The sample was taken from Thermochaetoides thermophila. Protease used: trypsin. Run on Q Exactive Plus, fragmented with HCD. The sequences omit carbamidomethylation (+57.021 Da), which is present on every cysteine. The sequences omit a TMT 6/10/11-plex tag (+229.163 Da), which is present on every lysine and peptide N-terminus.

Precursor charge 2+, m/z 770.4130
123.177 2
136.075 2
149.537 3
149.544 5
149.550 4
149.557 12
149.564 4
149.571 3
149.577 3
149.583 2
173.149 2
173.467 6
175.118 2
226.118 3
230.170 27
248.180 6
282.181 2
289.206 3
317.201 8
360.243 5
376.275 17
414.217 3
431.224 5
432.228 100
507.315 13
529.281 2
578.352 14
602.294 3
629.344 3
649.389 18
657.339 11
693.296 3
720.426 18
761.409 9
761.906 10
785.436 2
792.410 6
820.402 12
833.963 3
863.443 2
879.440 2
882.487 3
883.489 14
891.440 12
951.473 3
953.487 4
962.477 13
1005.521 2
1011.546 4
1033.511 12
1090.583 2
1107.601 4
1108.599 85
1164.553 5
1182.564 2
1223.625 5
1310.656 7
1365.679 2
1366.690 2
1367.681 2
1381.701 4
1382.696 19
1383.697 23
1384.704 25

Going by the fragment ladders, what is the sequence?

The 2+ precursor ion, m/z 770.4130, has neutral mass 1538.811 Da.

y series | from C-terminus | start H2O + H+ (19.018):
y1 376.275: +357.257 = K(+229.16)
y2 507.315: +131.040 = M
y3 578.352: +71.037 = A
y4 649.389: +71.037 = A
y5 720.426: +71.037 = A
y6 883.489: +163.063 = Y
y7 1011.546: +128.057 = Q
y8 1108.599: +97.053 = P
y9 1223.625: +115.026 = D
Subtract the last y ion from the whole peptide (MH+): 316.19 = S with the terminal +229.16

The b series is read from the N-terminus and starts from a proton (1.007):
b1 317.201: +316.194 = S with the terminal +229.16
b2 432.228: +115.027 = D
b3 529.281: +97.053 = P
b4 657.339: +128.058 = Q
b5 820.402: +163.063 = Y
b6 891.440: +71.038 = A
b7 962.477: +71.037 = A
b8 1033.511: +71.034 = A
b9 1164.553: +131.042 = M
(MH+ - H2O) less the final b ion: 357.26 = K(+229.16)

SDPQYAAAMK, calculated mass 1538.817 Da, is the peptide that was matched.

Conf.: very strong, 99%
Marked peaks:
* 376.275 = y1
* 507.315 = y2
* 578.352 = y3
* 649.389 = y4
* 720.426 = y5
* 883.489 = y6
* 1011.546 = y7
* 1108.599 = y8
* 1223.625 = y9
* 317.201 = b1
* 432.228 = b2
* 529.281 = b3
* 657.339 = b4
* 820.402 = b5
* 891.440 = b6
* 962.477 = b7
* 1033.511 = b8
* 1164.553 = b9
* 414.217 = b2-H2O
* 289.206 = a1
* 629.344 = a4
* 792.410 = a5
* 863.443 = a6
* 1005.521 = a8
* 761.409 = precursor-H2O(2+)
* 761.906 = precursor-NH3(2+)
* 226.118 = PQ internal
* 602.294 = PQYAAA internal
* 136.075 = imm Y
* 230.170 = intact tag